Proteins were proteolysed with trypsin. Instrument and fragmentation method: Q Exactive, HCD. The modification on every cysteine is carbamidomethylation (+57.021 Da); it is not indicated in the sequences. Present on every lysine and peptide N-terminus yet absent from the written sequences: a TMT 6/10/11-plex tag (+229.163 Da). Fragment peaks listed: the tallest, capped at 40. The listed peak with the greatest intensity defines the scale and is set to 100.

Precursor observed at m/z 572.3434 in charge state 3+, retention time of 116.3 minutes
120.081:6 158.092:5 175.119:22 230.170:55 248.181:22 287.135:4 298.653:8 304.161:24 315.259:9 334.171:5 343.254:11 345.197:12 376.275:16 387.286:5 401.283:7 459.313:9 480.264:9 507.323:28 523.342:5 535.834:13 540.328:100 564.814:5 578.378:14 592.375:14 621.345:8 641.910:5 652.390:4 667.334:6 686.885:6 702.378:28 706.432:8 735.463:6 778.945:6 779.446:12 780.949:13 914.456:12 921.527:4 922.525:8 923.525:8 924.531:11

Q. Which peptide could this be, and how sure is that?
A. ITKPDGIVEER
Estimated confidence: very high

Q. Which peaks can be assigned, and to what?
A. 230.170 -> tag ion, 507.323 -> b5++, 702.378 -> y6, 304.161 -> y2, 175.119 -> y1, 592.375 -> b7++, 535.834 -> b6++, 914.456 -> y8, 343.254 -> b1, 315.259 -> a1, 706.432 -> b9++, 401.283 -> b3++, 686.885 -> y10++, 641.910 -> b8++, 158.092 -> y1-NH3, 287.135 -> y2-NH3